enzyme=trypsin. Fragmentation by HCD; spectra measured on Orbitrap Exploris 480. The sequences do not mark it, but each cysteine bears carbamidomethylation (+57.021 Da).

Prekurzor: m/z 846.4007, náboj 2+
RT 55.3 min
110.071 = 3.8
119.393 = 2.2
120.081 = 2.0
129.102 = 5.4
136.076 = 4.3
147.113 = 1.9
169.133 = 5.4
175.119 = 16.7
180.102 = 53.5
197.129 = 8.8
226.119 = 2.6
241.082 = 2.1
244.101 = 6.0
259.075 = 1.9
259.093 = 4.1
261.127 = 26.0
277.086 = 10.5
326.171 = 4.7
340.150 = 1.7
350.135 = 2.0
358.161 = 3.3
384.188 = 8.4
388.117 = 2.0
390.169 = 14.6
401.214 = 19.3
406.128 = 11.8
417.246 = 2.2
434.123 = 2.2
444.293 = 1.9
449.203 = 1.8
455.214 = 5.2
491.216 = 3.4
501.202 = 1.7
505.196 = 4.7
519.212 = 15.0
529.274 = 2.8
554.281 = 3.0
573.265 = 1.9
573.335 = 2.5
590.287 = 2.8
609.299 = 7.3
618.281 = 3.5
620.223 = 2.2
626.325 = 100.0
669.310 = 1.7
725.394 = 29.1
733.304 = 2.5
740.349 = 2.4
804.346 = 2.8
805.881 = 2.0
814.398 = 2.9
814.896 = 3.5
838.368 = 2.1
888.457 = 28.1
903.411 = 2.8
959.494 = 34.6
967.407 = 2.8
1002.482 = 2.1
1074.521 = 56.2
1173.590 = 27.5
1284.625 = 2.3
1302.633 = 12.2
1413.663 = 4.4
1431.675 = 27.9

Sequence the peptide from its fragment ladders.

With a charge of 2+, the precursor at m/z 846.4007 amounts to 1690.787 Da as a neutral molecule.

With water plus a proton (19.018) as the starting point, the y ladder from the C-terminus reads:
y1 175.119: +156.101 = R
y3 401.214: +226.095 = a gap (could be E + P, in either order)
y4 529.274: +128.060 = Q
y5 626.325: +97.051 = P
y6 725.394: +99.069 = V
y7 888.457: +163.063 = Y
y8 959.494: +71.037 = A
y9 1074.521: +115.027 = D
y10 1173.590: +99.069 = V
y11 1302.633: +129.043 = E
y12 1431.675: +129.042 = E
Interval from the last y ion to the full peptide (MH+): 260.12 = a gap (could be L/I + M(+15.99), or P + Y, in either order)

b ions: N-terminus first, starting mass one proton (1.007):
b2 261.127: +260.120 = a gap (could be L/I + M(+15.99), or P + Y, in either order)
b3 390.169: +129.042 = E
b4 519.212: +129.043 = E
b5 618.281: +99.069 = V
b6 733.304: +115.023 = D
b7 804.346: +71.042 = A
b8 967.407: +163.061 = Y

Sequence with mass gaps: [260.120 Da]EEVDAYVPQ[226.095 Da]R.

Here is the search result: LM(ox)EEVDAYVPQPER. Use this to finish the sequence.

Gap 260.120 -> LM(ox) (260.119)
Gap 226.095 -> PE (226.095)
Peptide mass: 1690.787 Da (calculated).

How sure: 99%
Matched peaks: 626.325 y5 | 1074.521 y9 | 959.494 y8 | 725.394 y6 | 888.457 y7 | 1431.675 y12 | 1173.590 y10 | 261.127 b2 | 401.214 y3 | 175.119 y1 | 519.212 b4 | 390.169 b3 | 1302.633 y11 | 406.128 int M(ox)EE | 277.086 int M(ox)E | 197.129 b2-64 | 384.188 y3-17 | 609.299 y5-17 | 455.214 b4-64 | 326.171 b3-64 | 505.196 int M(ox)EEV | 1413.663 y12-18 | 136.076 imm. Y | 259.093 int EE | 618.281 b5 | 814.896 precursor-64^2 iso1 | 491.216 a4 | 358.161 int EEV | 554.281 b5-64 | 814.398 precursor-64^2 | 903.411 b8-64 | 804.346 b7 | 529.274 y4 | 967.407 b8 | 590.287 a5 | 226.119 int PQ | 733.304 b6 | 740.349 b7-64 | 1284.625 y11-18 | 241.082 int EE-18 | 1002.482 b9-64 | 350.135 int DAY | 388.117 int M(ox)EE-18 | 259.075 int M(ox)E-18 | 449.203 int VDAY | 340.150 int EEV-18 | 501.202 b4-18 | 669.310 b6-64